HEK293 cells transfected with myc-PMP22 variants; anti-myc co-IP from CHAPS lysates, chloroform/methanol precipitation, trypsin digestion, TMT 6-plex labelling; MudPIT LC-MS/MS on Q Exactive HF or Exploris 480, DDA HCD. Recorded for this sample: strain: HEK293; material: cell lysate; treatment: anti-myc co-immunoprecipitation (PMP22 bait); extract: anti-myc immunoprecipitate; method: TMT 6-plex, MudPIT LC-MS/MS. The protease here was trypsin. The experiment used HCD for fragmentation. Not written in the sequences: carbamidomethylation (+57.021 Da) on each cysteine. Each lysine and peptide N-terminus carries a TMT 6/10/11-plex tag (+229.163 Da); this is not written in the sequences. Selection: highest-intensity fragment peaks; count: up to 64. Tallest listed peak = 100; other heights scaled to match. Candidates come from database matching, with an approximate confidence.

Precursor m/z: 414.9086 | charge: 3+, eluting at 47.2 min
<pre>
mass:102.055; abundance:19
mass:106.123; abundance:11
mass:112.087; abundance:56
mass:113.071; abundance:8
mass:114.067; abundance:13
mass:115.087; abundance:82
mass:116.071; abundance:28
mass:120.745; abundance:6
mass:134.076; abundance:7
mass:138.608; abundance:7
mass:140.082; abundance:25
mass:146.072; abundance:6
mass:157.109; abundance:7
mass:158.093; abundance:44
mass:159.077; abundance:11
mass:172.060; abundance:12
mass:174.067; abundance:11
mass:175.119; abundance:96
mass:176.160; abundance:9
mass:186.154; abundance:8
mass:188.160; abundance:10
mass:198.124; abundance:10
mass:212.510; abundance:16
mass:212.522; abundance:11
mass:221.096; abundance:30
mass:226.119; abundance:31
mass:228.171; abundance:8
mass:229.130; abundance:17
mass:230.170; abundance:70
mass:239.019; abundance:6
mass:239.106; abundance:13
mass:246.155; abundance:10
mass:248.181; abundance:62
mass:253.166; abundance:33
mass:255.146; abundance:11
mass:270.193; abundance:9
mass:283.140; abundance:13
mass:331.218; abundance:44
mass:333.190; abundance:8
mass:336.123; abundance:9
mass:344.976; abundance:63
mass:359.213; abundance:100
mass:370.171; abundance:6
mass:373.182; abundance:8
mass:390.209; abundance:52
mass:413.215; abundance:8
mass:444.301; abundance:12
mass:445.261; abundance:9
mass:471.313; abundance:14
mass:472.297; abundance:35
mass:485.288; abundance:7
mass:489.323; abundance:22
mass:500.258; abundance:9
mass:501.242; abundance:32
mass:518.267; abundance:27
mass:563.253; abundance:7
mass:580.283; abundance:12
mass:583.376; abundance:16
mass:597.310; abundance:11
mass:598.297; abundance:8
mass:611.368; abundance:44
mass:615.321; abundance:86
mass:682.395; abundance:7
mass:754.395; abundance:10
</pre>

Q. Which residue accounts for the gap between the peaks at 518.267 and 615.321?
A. They sit 97.054 apart, and that matches proline (P) (residue mass 97.053).

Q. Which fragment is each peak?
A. 175.119 = y1, 246.155 = y2, 333.190 = y3, 390.209 = y4, 518.267 = y5, 615.321 = y6, 359.213 = b1, 472.297 = b2, 157.109 = y1-H2O, 158.093 = y1-NH3, 229.130 = y2-NH3, 373.182 = y4-NH3, 500.258 = y5-H2O, 501.242 = y5-NH3, 597.310 = y6-H2O, 598.297 = y6-NH3, 754.395 = y7-NH3, 611.368 = b3-NH3, 331.218 = a1, 444.301 = a2, 159.077 = internal SA, 198.124 = internal PQ-CO, 226.119 = internal PQ, 270.193 = internal LR, 283.140 = internal PQG, 370.171 = internal PQGS, 102.055 = Imm-E, 112.087 = Imm-R-NH3, 230.170 = cleaved tag

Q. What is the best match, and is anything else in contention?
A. ELRPQGSAR (confident, 99%)